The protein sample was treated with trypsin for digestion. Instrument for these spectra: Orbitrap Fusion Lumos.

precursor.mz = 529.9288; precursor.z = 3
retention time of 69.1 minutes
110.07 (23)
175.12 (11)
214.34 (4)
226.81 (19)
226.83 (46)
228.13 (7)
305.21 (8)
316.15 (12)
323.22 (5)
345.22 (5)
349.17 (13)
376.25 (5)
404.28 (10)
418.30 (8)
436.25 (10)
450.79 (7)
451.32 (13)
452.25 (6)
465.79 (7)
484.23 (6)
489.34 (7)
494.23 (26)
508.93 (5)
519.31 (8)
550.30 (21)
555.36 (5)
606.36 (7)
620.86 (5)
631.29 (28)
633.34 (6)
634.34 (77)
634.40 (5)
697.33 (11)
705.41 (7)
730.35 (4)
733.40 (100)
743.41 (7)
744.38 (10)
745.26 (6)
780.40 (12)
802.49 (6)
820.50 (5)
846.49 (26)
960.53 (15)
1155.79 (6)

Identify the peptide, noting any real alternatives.
[TMTpro]-MNM[Oxidation]FLHGFDR (confidence 98%)

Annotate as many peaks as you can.
175.12 -> y1; 494.23 -> y4; 631.29 -> y5; 316.15 -> y5²⁺; 744.38 -> y6; 436.25 -> b1; 550.30 -> b2; 697.33 -> b3; 633.34 -> b3-CH4SO; 780.40 -> b4-CH4SO; 110.07 -> immonium H; 305.21 -> intact tag